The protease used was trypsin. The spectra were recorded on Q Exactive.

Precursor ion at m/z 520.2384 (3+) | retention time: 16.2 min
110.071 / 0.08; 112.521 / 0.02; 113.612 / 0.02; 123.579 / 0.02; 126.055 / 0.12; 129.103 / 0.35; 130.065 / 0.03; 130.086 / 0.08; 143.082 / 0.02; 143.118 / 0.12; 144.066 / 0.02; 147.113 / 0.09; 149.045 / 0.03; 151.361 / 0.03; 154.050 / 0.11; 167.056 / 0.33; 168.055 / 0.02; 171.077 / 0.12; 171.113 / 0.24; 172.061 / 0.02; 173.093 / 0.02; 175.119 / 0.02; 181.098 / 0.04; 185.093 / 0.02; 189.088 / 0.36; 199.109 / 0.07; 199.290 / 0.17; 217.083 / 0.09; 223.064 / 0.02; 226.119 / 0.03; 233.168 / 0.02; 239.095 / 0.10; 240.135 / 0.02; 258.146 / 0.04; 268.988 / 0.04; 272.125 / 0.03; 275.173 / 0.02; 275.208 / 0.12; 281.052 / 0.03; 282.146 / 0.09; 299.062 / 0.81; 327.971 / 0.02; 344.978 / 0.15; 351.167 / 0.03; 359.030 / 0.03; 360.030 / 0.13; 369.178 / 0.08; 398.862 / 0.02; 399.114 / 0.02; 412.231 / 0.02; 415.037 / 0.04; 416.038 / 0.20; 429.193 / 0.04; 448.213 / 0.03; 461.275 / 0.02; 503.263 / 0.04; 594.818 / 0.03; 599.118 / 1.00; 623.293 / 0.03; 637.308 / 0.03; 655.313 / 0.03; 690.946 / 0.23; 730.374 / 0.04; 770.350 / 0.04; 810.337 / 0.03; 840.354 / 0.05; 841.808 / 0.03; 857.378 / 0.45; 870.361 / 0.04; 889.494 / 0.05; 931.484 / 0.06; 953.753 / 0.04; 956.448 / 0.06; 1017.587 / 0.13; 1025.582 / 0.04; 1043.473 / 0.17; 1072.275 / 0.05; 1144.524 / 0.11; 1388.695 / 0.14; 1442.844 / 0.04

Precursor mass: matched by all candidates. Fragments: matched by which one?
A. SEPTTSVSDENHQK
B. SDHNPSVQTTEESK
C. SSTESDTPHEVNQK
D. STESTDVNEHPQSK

A
The b and y ion matches total 12 for A, 1 for B, 2 for C and 2 for D.

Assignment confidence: confident, 99%
Fragment ions: 110.07 immonium H, 129.10 y1-H2O, 130.09 y1-NH3, 147.11 y1, 189.09 a2, 217.08 b2, 258.15 y2-NH3, 275.17 y2, 412.23 y3, 429.19 y7++, 448.21 y12+++, 623.29 y11++, 637.31 y5-H2O, 655.31 y5, 770.35 y6, 840.35 y7-NH3, 857.38 y7, 956.45 y8, 1043.47 y9, 1144.52 y10